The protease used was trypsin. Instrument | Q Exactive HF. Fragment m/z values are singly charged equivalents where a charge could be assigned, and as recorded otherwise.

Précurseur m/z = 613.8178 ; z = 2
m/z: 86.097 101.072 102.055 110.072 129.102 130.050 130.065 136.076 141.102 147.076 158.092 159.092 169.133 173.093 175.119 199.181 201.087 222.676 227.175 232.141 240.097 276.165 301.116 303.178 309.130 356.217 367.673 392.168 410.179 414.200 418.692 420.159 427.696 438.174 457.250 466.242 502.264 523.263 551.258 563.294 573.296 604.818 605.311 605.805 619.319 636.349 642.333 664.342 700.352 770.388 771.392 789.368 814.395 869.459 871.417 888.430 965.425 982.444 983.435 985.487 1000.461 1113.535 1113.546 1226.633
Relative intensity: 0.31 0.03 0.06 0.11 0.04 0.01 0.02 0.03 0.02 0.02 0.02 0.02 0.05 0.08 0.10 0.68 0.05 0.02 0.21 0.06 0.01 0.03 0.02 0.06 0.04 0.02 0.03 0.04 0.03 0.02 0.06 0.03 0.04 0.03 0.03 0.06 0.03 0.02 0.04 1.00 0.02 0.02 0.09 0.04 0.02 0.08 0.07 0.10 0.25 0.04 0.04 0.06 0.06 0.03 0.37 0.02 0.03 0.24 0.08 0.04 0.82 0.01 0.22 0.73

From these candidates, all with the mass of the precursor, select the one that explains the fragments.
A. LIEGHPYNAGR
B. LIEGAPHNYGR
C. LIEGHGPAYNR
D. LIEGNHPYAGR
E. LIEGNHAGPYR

Which one? D, LIEGNHPYAGR. Matched b and y ions: 9 for A, 8 for B, 8 for C, 13 for D and 10 for E.

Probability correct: 0.99
Annotated peaks:
  86.097 immonium L/I
  102.055 immonium E
  110.072 immonium H
  136.076 immonium Y
  158.092 y1-NH3
  175.119 y1
  199.181 a2
  227.175 b2
  232.141 y2
  301.116 int EGN
  303.178 y3
  309.130 int GNH
  356.217 b3
  414.200 int IEGN
  427.696 y8-NH3^2
  438.174 int EGNH
  466.242 y4
  563.294 y5
  604.818 p-H2O^2
  605.311 p-NH3^2
  636.349 a6
  664.342 b6
  700.352 y6
  814.395 y7
  871.417 y8
  982.444 y9-H2O
  983.435 y9-NH3
  1000.461 y9
  1113.546 y10
  1226.633 p